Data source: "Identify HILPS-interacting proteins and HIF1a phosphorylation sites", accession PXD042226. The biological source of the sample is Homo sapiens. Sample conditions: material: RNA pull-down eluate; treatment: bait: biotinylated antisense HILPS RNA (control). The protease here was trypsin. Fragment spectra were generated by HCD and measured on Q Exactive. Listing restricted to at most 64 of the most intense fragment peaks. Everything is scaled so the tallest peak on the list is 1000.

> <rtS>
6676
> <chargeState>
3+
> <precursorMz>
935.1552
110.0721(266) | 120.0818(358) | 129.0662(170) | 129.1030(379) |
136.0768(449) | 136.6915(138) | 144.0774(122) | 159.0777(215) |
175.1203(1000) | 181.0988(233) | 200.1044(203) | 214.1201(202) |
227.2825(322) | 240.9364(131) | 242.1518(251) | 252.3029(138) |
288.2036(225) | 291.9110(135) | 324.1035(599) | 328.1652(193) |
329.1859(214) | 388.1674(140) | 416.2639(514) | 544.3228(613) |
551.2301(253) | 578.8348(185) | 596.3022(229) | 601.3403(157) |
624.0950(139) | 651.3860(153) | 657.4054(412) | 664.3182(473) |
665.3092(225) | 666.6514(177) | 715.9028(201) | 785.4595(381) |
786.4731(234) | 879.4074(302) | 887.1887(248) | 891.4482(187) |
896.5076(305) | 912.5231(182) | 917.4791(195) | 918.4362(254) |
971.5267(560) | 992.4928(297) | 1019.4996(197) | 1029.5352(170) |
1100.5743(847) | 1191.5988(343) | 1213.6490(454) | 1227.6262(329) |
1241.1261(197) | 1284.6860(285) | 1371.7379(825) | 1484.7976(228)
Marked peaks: 175.1203 is y1, 1100.5743 is y8, 1371.7379 is y11, 544.3228 is y4, 324.1035 is b2, 971.5267 is y7, 416.2639 is y3, 664.3182 is b5, 1213.6490 is y9, 136.0768 is imm. Y, 657.4054 is y5, 785.4595 is y6, 1191.5988 is b10, 879.4074 is b7, 992.4928 is b8, 1284.6860 is y10, 551.2301 is b4, 242.1518 is internal-QL, 1484.7976 is y12, 288.2036 is y2, 159.0777 is internal-SA, 329.1859 is internal-QLS, 200.1044 is internal-QA, 328.1652 is internal-QAQ, 388.1674 is internal-C[Carbamidomethyl]VQ
Possible peptides:
  YC[Carbamidomethyl]VQLSQIQAQISALEE[Carbamidomethyl]QLQQIR (90%)
PTMs: carbamidomethylation on C2 and carbamidomethylation on E17
Formula: C120H199N35O40S
Theoretical neutral mass: 2802.4334 Da
Mass error: +3.7 ppm
Intensity explained: 61%
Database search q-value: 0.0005
Protein match: Keratin, type I cytoskeletal 10 (KRT10, P13645)
Location: 400-422
Protein's organism: Homo sapiens
Stretches of unproven order: Y1-C2, V3-Q4, S6-Q7, Q9-A10